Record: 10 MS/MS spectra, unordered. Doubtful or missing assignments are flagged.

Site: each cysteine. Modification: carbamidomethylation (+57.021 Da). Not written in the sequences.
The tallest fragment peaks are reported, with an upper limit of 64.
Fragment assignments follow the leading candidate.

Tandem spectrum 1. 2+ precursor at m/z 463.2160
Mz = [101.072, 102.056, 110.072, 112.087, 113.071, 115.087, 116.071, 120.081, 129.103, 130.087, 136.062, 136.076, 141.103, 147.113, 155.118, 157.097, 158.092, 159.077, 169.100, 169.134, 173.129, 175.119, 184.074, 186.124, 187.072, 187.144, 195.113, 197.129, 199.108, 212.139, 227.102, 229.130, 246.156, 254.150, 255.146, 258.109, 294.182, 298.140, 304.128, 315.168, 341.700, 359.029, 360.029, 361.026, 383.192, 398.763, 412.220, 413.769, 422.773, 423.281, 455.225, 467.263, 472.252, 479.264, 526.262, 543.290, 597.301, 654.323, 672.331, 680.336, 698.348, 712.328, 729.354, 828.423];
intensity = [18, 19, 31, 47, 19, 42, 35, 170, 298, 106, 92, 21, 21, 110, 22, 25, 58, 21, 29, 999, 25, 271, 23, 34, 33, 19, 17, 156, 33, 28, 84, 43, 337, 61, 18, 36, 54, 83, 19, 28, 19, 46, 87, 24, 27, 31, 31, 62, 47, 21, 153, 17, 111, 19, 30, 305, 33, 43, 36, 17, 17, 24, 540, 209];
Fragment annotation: no assignments
Top candidate: no reliable match

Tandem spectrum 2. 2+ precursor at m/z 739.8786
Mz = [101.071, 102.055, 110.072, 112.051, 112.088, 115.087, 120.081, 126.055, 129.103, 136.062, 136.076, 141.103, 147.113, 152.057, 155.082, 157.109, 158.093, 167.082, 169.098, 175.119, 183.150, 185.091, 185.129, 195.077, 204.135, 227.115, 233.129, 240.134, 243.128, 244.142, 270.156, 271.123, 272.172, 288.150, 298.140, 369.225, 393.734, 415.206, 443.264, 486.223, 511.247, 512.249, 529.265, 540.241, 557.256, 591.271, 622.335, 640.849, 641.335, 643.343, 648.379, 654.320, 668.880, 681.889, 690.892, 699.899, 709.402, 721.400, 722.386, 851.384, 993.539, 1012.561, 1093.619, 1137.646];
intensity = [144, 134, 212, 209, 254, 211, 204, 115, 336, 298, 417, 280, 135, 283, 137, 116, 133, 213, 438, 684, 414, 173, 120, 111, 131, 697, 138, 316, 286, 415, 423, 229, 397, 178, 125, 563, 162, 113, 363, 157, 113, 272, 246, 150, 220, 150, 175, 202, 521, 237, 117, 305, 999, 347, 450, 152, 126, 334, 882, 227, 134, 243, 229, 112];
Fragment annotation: no assignments
Top candidate: no confident match

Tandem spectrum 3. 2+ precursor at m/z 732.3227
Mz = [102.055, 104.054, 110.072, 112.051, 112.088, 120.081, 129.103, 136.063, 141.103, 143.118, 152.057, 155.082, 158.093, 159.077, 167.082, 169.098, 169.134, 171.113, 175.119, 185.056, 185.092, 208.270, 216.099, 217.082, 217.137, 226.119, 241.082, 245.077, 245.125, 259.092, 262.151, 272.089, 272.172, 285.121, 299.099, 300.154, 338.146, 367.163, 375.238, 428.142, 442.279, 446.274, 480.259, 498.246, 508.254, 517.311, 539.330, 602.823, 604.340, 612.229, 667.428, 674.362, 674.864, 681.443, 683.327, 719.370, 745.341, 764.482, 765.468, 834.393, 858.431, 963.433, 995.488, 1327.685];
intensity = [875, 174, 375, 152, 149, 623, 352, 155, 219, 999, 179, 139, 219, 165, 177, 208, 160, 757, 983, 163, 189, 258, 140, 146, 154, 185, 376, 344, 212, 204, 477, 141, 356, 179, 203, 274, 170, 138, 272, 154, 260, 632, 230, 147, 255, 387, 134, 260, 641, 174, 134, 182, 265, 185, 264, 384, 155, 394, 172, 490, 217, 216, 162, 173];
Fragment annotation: y1 = 175.12, y2 = 262.15, y3 = 375.24, y1-NH3 = 158.09, y2-NH3 = 245.13, b7-H3PO4 = 745.34, a1 = 102.06, parent-H3PO4^2 = 683.33, imm(M) = 104.05, imm(R-NH3) = 112.09
Top candidate: ETGTRMS[Phospho]M[Oxidation]VLSR
Reliability: 30%
Also possible: ET[Phospho]GTRMSM[Oxidation]VLSR, probability 15%; ETGT[Phospho]RM[Oxidation]SMVLSR, probability 15%; ETGT[Phospho]RMSM[Oxidation]VLSR, probability 15%
Positional isomers that this scan does not fully resolve.

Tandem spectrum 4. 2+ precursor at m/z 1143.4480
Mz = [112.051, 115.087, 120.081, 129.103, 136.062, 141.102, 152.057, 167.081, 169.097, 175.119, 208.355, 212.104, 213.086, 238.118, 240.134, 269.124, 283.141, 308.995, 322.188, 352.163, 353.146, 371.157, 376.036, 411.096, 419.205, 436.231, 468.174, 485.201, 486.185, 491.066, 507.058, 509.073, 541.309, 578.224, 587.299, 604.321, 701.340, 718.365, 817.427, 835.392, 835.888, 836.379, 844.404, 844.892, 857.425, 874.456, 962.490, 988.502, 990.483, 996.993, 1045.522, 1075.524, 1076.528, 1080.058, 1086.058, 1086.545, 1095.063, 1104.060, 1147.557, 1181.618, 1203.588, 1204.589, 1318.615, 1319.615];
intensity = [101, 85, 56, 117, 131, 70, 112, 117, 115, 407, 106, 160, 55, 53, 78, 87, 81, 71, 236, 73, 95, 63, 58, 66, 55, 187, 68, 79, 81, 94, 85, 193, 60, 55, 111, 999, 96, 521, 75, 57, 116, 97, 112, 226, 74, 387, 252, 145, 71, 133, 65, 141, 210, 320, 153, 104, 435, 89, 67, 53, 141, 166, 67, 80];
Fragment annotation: no assignments
Top candidate: unknown

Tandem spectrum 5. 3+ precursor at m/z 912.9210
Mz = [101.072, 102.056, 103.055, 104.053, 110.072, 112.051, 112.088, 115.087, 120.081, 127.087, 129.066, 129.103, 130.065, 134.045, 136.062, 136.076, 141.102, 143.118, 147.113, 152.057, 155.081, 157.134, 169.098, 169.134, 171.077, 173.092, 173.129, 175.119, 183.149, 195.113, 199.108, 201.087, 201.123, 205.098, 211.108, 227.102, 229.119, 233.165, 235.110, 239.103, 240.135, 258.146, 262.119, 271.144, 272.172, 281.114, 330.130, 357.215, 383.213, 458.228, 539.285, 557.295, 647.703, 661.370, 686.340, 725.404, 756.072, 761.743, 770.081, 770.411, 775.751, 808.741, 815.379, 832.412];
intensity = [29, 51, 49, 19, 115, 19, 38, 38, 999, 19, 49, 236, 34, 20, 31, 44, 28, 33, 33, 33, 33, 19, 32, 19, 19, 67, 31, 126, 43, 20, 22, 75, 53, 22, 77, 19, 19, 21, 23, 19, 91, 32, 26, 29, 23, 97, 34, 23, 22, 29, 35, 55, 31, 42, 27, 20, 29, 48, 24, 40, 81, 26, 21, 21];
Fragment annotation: no assignments
Top candidate: no peptide assigned

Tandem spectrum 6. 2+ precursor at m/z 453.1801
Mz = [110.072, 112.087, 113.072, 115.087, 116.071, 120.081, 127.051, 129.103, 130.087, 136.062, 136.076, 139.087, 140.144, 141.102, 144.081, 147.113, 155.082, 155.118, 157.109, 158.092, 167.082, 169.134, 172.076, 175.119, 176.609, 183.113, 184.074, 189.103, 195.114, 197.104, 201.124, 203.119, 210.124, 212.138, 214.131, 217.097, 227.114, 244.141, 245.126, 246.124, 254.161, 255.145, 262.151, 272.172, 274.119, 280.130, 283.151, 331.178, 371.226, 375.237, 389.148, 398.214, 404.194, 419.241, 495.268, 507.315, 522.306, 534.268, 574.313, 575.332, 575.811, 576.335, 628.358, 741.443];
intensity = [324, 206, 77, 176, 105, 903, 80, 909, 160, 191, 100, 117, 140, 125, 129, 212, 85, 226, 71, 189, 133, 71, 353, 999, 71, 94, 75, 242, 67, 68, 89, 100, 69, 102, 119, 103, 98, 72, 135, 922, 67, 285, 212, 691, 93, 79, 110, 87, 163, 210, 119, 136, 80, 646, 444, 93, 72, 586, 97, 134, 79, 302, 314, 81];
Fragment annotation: y1 = 175.12, y2 = 272.17, y3 = 419.24, y4 = 534.27, y1-H2O = 157.11, y1-NH3 = 158.09, y2-H2O = 254.16, y2-NH3 = 255.15, b2-H3PO4 = 127.05, b3-H3PO4 = 274.12, b4-H3PO4 = 389.15, parent-H3PO4^2 = 404.19, imm(R-NH3) = 112.09, imm(F) = 120.08
Top candidate: GS[Phospho]FDFPR
Reliability: 95%
Also possible: -
Elemental formula: C38H53N10O14P | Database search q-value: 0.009

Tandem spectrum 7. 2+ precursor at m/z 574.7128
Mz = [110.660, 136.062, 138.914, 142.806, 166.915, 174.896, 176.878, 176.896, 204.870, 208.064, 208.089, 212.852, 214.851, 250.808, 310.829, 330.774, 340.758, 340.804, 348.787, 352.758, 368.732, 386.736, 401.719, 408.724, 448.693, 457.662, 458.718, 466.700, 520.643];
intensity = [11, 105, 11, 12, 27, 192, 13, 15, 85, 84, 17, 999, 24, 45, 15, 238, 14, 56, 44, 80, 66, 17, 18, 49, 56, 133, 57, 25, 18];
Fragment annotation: no assignments
Top candidate: unidentified

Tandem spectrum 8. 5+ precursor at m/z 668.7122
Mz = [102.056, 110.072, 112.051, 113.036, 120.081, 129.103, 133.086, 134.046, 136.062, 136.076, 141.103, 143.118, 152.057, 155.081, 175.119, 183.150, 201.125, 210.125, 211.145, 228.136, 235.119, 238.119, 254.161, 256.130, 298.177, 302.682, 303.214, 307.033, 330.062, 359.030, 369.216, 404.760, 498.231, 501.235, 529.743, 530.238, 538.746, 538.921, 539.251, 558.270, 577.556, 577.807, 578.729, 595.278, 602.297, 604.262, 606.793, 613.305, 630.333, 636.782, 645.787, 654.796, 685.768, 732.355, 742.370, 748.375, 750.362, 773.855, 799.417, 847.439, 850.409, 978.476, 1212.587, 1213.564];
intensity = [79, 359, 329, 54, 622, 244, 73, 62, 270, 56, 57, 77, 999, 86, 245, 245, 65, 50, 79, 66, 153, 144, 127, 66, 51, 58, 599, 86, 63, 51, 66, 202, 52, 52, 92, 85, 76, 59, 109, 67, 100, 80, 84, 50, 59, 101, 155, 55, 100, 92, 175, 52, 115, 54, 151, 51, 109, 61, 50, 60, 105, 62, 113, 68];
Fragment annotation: no assignments
Top candidate: unassigned

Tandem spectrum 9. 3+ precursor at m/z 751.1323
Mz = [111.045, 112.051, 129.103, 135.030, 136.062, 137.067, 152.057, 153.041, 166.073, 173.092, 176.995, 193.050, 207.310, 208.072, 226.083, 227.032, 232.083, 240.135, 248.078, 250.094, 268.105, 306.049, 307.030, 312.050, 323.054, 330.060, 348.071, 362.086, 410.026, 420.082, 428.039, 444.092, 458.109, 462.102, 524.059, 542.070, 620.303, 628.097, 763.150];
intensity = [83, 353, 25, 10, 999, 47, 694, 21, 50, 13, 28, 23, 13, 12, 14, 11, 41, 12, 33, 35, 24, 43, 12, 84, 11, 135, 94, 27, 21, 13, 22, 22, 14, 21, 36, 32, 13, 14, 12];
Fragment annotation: no assignments
Top candidate: no peptide assigned

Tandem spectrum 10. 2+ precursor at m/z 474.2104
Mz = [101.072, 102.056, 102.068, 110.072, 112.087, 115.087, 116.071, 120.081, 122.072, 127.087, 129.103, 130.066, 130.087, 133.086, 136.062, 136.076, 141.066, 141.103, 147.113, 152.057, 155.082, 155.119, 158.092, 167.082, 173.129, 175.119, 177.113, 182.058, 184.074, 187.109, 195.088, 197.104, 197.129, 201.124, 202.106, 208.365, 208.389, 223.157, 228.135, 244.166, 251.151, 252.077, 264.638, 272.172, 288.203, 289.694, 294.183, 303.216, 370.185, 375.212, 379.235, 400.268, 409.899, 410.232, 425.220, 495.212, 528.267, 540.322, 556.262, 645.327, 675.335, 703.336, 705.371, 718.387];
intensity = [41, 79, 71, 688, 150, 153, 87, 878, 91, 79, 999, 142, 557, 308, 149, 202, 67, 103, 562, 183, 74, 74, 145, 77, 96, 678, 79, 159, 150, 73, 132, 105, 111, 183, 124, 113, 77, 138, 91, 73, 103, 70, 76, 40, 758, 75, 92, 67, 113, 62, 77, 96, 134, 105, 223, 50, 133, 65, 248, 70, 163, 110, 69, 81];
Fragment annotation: no assignments
Top candidate: unknown

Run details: Source species: Neurospora crassa. Proteolytic enzyme: trypsin. Spectra were acquired on Q Exactive.